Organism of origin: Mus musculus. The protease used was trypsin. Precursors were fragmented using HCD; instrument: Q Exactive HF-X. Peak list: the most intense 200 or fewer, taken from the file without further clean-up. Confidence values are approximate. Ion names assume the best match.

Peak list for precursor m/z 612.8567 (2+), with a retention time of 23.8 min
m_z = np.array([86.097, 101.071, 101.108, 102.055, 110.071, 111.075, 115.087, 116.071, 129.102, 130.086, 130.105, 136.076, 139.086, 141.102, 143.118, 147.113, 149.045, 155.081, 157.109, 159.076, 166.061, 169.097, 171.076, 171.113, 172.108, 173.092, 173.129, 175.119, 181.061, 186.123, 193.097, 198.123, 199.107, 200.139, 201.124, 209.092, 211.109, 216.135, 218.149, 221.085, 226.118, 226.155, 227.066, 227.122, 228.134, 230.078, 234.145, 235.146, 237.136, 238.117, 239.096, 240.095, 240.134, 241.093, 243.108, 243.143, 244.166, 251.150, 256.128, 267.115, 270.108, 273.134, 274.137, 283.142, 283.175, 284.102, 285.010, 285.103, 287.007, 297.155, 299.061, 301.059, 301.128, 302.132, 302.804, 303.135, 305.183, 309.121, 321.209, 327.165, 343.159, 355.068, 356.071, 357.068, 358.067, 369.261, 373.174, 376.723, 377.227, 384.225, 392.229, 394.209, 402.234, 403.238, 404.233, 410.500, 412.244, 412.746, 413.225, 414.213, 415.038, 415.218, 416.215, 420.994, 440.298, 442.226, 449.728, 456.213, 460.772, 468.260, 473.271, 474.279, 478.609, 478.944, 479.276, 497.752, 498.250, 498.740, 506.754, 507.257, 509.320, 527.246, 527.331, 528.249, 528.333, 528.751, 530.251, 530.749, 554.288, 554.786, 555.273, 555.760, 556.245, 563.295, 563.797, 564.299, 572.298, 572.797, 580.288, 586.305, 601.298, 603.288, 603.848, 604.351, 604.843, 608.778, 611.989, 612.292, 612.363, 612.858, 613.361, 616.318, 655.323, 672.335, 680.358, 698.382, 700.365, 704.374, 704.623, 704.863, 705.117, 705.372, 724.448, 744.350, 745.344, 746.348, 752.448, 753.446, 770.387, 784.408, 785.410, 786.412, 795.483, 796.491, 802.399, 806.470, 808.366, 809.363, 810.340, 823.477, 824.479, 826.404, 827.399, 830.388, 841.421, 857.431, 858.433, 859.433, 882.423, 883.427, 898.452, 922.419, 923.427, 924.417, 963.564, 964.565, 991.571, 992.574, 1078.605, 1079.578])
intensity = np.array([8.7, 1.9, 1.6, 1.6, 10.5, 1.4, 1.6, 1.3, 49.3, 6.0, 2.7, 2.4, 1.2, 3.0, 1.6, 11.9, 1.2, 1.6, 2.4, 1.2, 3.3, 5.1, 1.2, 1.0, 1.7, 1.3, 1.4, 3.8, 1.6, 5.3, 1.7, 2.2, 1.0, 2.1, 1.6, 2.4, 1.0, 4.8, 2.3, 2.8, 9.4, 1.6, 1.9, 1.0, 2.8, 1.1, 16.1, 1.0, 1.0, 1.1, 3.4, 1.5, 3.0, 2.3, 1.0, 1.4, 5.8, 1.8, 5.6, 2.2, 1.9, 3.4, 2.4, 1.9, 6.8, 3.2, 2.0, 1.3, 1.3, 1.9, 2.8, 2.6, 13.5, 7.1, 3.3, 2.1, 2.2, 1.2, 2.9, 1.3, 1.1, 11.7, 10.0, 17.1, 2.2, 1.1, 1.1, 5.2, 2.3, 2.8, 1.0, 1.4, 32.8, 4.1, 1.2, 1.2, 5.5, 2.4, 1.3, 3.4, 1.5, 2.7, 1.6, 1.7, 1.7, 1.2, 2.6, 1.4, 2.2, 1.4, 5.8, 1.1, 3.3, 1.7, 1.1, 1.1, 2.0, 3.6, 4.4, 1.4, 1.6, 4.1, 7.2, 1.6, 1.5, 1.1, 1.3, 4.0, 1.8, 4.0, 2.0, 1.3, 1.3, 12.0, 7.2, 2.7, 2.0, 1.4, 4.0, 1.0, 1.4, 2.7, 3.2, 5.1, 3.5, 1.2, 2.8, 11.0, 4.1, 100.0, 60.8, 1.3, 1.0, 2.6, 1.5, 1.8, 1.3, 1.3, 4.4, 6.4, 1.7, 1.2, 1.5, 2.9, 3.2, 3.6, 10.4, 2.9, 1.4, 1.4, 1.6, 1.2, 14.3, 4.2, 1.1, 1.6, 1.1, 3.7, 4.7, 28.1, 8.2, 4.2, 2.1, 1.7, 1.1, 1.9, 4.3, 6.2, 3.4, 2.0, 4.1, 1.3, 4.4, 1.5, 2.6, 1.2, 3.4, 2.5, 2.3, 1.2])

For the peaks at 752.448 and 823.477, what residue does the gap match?
gap=71.029; residue=alanine (A); residue mass=71.037

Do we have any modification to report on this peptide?
No, there is none to report.

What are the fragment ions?
147.113 y1 +K
234.145 y2 +S
305.183 y3 +A
402.234 y4 +P
473.271 y5 +A
698.382 y7 +PQ
785.410 y8 +S
369.261 b3 +RVI
440.298 b4 +A
527.331 b5 +S
752.448 b7 +PQ
376.723 b7²⁺
823.477 b8 +A
412.244 b8²⁺
460.772 b9²⁺ +P
991.571 b10 +A
1078.605 b11 +S
129.102 y1-H2O
130.086 y1-NH3
216.135 y2-H2O
384.225 y4-H2O
509.320 b5-H2O
724.448 a7
795.483 a8
603.848 p-H2O²⁺
604.351 p-NH3²⁺
612.858 p²⁺
238.117 internal ASP-H2O
240.134 internal APA
256.128 internal ASP
297.155 internal PQA
327.165 internal APAS
394.209 internal PQAP
86.097 immonium L/I
101.071 immonium Q
101.108 immonium K
130.105 y1-H2O+i
235.146 y2+i
377.227 b7²⁺+i
403.238 y4+i
412.746 b8²⁺+i
474.279 y5+i
528.333 b5+i
613.361 p²⁺+i
753.446 b7+i
786.412 y8+i
796.491 a8+i
824.479 b8+i
992.574 b10+i

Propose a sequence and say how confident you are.
RVIASPQAPASK
Confidence: high, 99%
Next best: -

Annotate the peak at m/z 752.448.
mz=752.448; ion=b7; description=the first 7 residues (RVIASPQ), charge 1+

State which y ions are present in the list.
y1, y2, y3, y4, y5, y7 and y8.